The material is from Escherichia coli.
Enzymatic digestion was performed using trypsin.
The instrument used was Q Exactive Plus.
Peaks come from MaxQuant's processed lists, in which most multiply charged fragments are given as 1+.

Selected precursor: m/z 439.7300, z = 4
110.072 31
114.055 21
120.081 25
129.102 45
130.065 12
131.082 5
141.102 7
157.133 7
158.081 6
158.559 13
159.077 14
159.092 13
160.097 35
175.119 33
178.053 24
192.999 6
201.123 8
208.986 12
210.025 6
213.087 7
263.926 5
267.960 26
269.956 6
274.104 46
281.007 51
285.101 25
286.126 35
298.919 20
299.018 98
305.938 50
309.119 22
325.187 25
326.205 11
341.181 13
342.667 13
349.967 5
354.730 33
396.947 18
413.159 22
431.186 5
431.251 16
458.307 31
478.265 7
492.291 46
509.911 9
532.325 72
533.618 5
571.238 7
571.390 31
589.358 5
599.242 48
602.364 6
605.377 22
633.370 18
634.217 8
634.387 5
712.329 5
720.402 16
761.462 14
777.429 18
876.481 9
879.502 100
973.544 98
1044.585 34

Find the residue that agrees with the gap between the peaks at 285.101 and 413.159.
Gap of 128.058 observed, consistent with residue mass 128.059 for glutamine (Q).

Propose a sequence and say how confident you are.
- M[Oxidation]HQWIAPDKTPFLR, 99%

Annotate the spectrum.
973.544 y8, 532.325 y4, 599.242 b4, 1044.585 y9, 175.119 y1, 110.072 imm(H), 285.101 b2, 120.081 imm(F), 325.187 y8^3+, 413.159 b3, 633.370 y5, 761.462 y6, 159.092 imm(W), 341.181 internal PDK, 478.265 y8-H2O^2+, 712.329 b5

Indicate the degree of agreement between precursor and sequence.
Error in ppm: -1.0 (calculated m/z 439.7304).

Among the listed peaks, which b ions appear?
b2, b3, b4 and b5.

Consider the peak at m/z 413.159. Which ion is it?
The ion b3 gives the peak at m/z 413.159; it corresponds to the first 3 residues (MHQ), charge 1+.